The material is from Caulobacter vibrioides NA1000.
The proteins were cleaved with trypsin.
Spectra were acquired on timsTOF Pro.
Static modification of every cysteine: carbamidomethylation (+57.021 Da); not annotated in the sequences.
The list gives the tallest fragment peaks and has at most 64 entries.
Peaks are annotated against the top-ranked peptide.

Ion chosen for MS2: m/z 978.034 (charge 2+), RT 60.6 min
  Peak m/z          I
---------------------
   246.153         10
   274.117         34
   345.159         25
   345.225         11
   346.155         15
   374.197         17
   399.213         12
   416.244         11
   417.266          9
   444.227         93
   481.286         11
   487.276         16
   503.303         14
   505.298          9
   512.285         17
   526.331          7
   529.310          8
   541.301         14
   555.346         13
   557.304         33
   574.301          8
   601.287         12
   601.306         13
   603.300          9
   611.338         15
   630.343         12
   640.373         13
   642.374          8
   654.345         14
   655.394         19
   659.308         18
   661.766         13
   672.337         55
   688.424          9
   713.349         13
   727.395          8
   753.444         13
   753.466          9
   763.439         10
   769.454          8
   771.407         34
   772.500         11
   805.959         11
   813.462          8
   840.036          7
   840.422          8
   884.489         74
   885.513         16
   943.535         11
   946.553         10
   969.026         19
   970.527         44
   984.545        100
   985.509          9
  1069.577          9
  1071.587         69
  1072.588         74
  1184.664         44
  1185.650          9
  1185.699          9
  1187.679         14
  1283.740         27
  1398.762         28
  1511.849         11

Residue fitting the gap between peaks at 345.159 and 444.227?
The gap amounts to 99.068; the matching residue is valine (V) at residue mass 99.068.

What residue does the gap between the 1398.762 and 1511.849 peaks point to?
The gap comes to 113.087. The residue that fits is leucine or isoleucine (L/I), residue mass 113.084.

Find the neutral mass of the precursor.
Neutral mass = 2 × (m/z − 1.00728) = 1954.053 Da.

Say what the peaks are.
246.153: y(2) +AR | 345.225: y(3) +V | 984.545: y(10) | 1071.587: y(11) +S | 1184.664: y(12) +L | 1283.740: y(13) +V | 642.374: y(13)++ | 1398.762: y(14) +D | 1511.849: y(15) +L | 805.959: y(16)++ +V | 274.117: b(3) +AAM | 345.159: b(4) +A | 444.227: b(5) +V | 557.304: b(6) +L | 672.337: b(7) +D | 771.407: b(8) +V | 884.489: b(9) +L | 969.026: precursor-H2O++ | 1072.588: y(11) isotope

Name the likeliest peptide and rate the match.
1. AAMAVLDVLSPAELASAVAR (99%)